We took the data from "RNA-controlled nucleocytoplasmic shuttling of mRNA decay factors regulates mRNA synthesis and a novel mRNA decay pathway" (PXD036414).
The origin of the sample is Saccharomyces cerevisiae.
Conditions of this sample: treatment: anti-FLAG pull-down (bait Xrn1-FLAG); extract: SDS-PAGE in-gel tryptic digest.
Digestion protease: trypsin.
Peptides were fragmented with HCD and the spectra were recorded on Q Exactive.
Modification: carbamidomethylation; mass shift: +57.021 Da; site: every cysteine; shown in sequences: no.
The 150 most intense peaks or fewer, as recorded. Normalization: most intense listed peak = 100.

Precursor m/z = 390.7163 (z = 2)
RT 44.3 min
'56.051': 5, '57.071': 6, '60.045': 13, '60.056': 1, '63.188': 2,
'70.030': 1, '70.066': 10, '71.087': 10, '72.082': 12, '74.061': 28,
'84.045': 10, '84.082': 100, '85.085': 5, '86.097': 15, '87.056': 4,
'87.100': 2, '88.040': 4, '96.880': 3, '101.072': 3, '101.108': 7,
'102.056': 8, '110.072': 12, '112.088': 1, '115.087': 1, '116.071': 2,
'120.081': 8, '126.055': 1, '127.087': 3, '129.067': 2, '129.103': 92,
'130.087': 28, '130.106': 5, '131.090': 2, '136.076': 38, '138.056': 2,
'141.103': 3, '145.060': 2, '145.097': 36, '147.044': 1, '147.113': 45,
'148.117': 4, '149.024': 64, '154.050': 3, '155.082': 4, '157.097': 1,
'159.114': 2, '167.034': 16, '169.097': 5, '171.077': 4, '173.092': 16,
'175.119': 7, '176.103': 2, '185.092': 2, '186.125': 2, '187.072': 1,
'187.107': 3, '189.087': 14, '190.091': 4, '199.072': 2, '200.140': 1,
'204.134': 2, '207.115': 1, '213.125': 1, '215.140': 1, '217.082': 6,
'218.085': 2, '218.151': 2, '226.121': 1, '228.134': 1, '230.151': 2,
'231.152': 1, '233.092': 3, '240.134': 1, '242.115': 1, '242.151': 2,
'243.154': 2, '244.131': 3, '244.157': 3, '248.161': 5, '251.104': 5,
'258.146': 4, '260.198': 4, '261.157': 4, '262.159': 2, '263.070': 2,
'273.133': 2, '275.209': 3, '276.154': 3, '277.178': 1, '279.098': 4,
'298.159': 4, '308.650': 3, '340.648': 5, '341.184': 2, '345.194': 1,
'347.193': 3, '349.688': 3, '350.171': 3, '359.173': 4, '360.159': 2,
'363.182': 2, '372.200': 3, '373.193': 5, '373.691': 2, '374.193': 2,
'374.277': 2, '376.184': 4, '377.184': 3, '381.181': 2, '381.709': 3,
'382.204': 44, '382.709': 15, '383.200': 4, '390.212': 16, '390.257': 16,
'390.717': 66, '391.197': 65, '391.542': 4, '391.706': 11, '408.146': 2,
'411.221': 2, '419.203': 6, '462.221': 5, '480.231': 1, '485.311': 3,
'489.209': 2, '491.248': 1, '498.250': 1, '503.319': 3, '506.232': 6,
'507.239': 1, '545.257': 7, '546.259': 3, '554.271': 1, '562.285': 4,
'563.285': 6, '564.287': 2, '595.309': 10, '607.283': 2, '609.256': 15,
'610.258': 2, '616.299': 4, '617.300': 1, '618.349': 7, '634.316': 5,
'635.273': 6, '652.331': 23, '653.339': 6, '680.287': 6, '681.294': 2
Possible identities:
1. KGPSYTK [0.95]
PTMs: none
Error: +0.4 ppm
Share of listed intensity explained: 47%
Bond coverage: 6 of 6
Measured neutral mass: 779.418 Da
Residues the ladder does not order: none
Assignments:
* 60.05 = immonium S
* 70.07 = immonium P
* 74.06 = immonium T
* 84.08 = immonium K-NH3
* 85.09 = immonium K-NH3 iso1
* 101.11 = a1
* 129.10 = y1-H2O
* 130.09 = y1-NH3
* 130.11 = y1-H2O iso1
* 131.09 = y1-NH3 iso1
* 136.08 = immonium Y
* 147.11 = y1
* 148.12 = y1 iso1
* 169.10 = b2-NH3
* 186.13 = b2
* 230.15 = y2-H2O
* 242.12 = internal GPS
* 248.16 = y2
* 298.16 = y5 2+
* 381.71 = prec-H2O 2+
* 382.20 = prec-NH3 2+
* 382.71 = prec-NH3 2+ iso1
* 390.72 = prec 2+
* 411.22 = y3
* 498.25 = y4
* 595.31 = y5
* 634.32 = b6
* 652.33 = y6
* 653.34 = y6 iso1